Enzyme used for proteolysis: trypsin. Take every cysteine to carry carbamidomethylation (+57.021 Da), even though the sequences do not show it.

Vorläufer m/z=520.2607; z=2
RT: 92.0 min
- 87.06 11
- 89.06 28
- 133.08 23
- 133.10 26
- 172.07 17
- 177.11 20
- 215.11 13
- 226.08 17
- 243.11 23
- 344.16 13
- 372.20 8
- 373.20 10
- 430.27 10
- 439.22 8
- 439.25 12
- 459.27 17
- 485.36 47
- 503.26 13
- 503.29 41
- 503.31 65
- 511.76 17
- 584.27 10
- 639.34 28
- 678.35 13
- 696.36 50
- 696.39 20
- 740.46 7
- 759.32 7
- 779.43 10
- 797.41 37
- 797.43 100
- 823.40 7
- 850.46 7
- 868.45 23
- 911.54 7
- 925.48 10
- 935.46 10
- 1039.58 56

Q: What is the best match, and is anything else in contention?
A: NGATGTVYTR
How sure: 0.99

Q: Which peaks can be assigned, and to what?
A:
  639.34 y5
  696.36 y6
  797.41 y7
  868.45 y8
  925.48 y9
  172.07 b2
  243.11 b3
  344.16 b4
  678.35 y6-H2O
  850.46 y8-H2O
  226.08 b3-NH3
  584.27 b7-NH3
  87.06 a1
  215.11 a3
  511.76 p-NH3^2+

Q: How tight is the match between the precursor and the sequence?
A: Computed m/z 520.2620, giving -2.5 ppm error.

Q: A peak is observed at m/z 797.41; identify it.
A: Peak m/z 797.41 -> y7: the last 7 residues (TGTVYTR), charge 1+.